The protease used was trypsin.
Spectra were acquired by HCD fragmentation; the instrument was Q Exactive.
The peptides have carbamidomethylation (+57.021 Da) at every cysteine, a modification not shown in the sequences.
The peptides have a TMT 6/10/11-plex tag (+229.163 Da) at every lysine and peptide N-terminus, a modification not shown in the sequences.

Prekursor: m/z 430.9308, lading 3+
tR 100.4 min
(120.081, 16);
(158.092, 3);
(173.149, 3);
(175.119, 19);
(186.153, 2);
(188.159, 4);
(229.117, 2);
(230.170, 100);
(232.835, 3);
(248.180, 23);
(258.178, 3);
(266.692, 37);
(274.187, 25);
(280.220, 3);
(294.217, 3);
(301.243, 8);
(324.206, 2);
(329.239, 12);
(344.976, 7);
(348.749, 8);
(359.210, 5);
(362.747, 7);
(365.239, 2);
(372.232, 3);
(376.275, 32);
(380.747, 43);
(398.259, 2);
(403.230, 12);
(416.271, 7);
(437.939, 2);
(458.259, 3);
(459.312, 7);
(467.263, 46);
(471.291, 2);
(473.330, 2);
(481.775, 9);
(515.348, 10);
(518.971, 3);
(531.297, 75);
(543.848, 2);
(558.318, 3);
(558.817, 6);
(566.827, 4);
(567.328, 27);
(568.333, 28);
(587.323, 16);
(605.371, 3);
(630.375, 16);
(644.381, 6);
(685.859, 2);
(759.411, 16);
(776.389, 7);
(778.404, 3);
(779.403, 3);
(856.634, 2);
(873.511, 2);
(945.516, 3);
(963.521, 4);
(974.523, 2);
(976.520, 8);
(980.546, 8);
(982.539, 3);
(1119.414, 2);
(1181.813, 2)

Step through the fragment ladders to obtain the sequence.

Precursor neutral mass is 1289.771 Da (m/z 430.9308, charge state 3+).

b ladder, read from the N-terminal end, beginning with a proton (1.007):
b1 329.239: +328.232 = V with the terminal +229.16
b2 416.271: +87.032 = S
b3 531.297: +115.026 = D
b4 644.381: +113.084 = L/I
b5 759.411: +115.030 = D
From the end of the b ladder to the whole peptide (MH+, less water): 513.36 = a gap that may be K(+229.16) + R (this step gives no order)

Result: VSDLD(513.36 Da), incomplete where a mass is shown. Any L could be I.

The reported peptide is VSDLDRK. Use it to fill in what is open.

513.36: RK(tmt), 513.359 by calculation
Total: 1289.771 Da calculated, 1289.771 Da from the precursor.

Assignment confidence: almost certain
Annotated peaks: intact tag at 230.170; b3 at 531.297; y4(2+) at 380.747; y2(2+) at 266.692; y1 at 376.275; b5 at 759.411; y3-17 at 630.375; b1 at 329.239; y2-17 at 515.348; y6(2+) at 481.775; a1 at 301.243; b2 at 416.271; b4 at 644.381; y2-17(2+) at 258.178; y4-17(2+) at 372.232; y6-17 at 945.516; b6(2+) at 458.259; y3(2+) at 324.206; b2-18 at 398.259